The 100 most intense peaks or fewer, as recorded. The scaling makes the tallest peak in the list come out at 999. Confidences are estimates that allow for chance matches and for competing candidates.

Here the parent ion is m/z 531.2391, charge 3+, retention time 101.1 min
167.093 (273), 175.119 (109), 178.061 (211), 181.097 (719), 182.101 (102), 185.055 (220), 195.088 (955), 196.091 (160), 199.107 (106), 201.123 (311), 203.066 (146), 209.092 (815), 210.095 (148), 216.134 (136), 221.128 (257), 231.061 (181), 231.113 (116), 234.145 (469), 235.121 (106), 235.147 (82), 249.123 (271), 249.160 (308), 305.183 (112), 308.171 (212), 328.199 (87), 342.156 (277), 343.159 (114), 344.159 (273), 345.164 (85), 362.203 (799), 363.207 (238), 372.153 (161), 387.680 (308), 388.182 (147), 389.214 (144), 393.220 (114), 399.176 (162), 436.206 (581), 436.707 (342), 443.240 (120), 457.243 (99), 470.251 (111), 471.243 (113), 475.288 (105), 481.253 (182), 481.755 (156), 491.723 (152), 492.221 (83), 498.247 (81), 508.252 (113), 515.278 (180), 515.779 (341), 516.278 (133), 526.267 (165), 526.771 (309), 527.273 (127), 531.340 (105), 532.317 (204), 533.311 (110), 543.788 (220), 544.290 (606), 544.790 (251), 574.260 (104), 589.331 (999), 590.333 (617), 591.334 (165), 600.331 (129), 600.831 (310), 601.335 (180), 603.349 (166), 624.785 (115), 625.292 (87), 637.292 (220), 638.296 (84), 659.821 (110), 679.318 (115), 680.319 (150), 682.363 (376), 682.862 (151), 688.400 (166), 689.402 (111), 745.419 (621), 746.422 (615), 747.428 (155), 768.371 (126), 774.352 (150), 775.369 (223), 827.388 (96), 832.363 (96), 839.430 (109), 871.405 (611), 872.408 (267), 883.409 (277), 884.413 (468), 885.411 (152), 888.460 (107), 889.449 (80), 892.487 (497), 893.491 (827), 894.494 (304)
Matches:
  DDLTFEPHEDAFR, 90%
Theoretical neutral mass: 1590.6951 Da
Error: +0.3 ppm
Backbone bonds with an ion: 9 of 12
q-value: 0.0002
Protein: Uncharacterized protein (aq_336, O66668)
Species: Aquifex aeolicus
Observed mass: 1590.695 Da
Specificity: one end was not made by the enzyme
Residues the ladder does not order: F5-E6, A11-F12
Peaks accounted for: 175.12 is y1, 393.22 is y3, 508.25 is y4, 637.29 is y5, 774.35 is y6, 387.68 is y6^2, 871.41 is y7, 436.21 is y7^2, 574.26 is y9^2, 624.79 is y10^2, 231.06 is b2, 491.72 is y8-H2O^2, 203.07 is a2, 388.18 is y6^2 isotope, 436.71 is y7^2 isotope, 492.22 is y8-H2O^2 isotope, 625.29 is y10^2 isotope, 638.30 is y5 isotope, 872.41 is y7 isotope

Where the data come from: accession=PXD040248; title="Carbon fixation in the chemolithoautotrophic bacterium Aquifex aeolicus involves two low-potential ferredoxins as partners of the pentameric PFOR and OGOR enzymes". Sample organism: Aquifex aeolicus. Experimental condition: strain: VF5; material: cells; medium: SME mineral medium with thiosulfate under H2/CO2; time: late exponential phase; extract: total protein extract (5% SDS), S-Trap digestion. The protease used was trypsin. MS instrument: Q Exactive | fragmentation: HCD.